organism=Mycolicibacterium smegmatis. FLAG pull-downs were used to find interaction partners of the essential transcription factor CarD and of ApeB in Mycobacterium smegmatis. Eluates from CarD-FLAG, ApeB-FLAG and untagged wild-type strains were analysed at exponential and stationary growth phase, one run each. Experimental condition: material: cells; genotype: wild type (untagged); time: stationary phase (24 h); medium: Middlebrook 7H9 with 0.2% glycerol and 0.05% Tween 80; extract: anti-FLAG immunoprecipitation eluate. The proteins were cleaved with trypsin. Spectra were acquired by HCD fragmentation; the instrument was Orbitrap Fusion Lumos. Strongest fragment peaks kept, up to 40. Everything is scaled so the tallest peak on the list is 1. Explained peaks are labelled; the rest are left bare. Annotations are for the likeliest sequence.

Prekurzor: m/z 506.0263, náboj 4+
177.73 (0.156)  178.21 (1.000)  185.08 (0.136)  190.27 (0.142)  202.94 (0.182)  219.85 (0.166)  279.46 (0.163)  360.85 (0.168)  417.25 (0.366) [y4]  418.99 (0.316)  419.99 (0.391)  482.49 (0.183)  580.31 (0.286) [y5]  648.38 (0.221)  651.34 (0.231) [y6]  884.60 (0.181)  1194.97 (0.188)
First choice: KYFTYRDILGIAYAQAK
Match confidence: 60%